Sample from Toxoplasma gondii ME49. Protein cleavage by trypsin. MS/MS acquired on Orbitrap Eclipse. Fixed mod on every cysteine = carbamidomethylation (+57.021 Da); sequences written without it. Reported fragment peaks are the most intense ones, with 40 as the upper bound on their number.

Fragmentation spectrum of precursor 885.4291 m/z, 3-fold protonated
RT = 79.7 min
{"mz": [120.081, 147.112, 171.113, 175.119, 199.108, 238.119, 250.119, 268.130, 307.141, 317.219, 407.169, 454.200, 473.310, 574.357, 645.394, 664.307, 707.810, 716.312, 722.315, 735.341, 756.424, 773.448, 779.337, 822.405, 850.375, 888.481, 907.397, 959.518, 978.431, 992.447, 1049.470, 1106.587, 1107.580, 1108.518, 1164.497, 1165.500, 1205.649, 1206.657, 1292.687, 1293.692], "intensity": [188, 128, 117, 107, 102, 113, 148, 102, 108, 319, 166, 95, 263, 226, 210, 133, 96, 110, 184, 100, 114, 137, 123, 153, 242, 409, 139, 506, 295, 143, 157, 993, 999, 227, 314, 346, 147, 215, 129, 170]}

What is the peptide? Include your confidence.
DPGHDSLGAGAEGPTSVFADQATGVGLK
How sure: confident

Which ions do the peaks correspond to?
1107.580 y11+i; 1106.587 y11; 959.518 y10; 888.481 y9; 1165.500 b13+i; 317.219 y3; 1164.497 b13; 978.431 b11; 473.310 y5; 850.375 b9; 574.357 y6; 1206.657 y12+i; 645.394 y7; 120.081 immonium F; 722.315 b7; 1293.692 y13+i; 407.169 b4; 1205.649 y12; 907.397 b10; 773.448 y8; 1292.687 y13; 147.112 y1; 779.337 b8; 171.113 internal LG; 756.424 y8-NH3; 716.312 b16-H2O^2; 199.108 internal PT; 454.200 b10^2

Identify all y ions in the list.
y1, y3, y5, y6, y7, y8, y9, y10, y11, y12 and y13.

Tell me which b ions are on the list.
b4, b7, b8, b9, b10, b11 and b13.

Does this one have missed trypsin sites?
No site was missed.

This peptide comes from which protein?
PLU-1 family protein (TGME49_253750, S8F7G4), residues 5795 to 5822.